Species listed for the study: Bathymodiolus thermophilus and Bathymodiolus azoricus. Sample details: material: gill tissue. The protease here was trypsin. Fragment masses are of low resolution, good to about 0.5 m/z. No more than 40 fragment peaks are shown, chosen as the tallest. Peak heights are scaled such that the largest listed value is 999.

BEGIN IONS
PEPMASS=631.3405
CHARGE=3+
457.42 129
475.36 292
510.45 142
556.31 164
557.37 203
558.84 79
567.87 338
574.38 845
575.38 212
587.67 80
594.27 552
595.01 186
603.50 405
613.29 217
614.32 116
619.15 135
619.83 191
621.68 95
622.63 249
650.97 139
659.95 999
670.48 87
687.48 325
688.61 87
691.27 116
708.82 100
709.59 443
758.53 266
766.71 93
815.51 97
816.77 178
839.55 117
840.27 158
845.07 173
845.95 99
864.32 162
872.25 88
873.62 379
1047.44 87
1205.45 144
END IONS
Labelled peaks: 475.36 is y4, 557.37 is y5-NH3, 558.84 is b10-H2O(2+), 567.87 is b10(2+), 574.38 is y5, 575.38 is y5 13C, 594.27 is b11-H2O(2+), 603.50 is b11(2+), 650.97 is b12-H2O(2+), 659.95 is b12(2+), 670.48 is y6-NH3, 687.48 is y6, 688.61 is y6 13C, 691.27 is b6, 709.59 is b13(2+), 758.53 is y7, 766.71 is b14(2+), 873.62 is b16(2+), 1047.44 is b9, 1205.45 is b11
Call: DAEDFIKDLSALVNTLK (confident, 99%)
Mods: none
Calculated mass: 1890.9939 Da
Neutral mass: 1891.000 Da
Stretches of unproven order: D1-I6, K7-L9, T15-L16